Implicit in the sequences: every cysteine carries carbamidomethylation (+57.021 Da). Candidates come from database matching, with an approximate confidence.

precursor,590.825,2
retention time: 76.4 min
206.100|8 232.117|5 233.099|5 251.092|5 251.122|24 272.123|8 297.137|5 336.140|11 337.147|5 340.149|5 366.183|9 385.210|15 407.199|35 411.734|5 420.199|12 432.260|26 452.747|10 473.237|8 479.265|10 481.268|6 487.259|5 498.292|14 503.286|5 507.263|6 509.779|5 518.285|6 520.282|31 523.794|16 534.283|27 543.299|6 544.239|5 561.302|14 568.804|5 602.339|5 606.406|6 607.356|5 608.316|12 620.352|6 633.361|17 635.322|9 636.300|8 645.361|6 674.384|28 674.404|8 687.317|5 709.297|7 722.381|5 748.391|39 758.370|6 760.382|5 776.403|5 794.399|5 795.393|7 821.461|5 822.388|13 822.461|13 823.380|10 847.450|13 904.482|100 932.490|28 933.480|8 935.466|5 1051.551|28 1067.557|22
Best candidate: LYT[-18.0106]FIEWVK
Estimated confidence: very likely, 90%
Also possible: none close
Molecular formula: C61H85N11O13 | Share of listed intensity explained: 35% | Cleavages seen: 7 of 8 | Neutral mass: 1179.635 Da | Residues whose order the peaks leave open: V8-K9
Identified fragments:
m/z 432.260: y3
m/z 452.747: y7++
m/z 473.237: T[-18.0106]FIE internal
m/z 479.265: a4
m/z 507.263: b4
m/z 534.283: y8++
m/z 543.299: y4-H2O
m/z 561.302: y4
m/z 602.339: b5-H2O
m/z 620.352: b5
m/z 674.384: y5
m/z 821.461: y6
m/z 904.482: y7
m/z 935.466: b7
m/z 1067.557: y8

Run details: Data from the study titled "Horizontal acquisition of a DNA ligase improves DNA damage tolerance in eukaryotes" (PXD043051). Material from Adineta vaga was analysed. Conditions of this sample: material: whole animal soluble protein extract. Digestion protease: trypsin. Analysis was carried out on timsTOF Pro.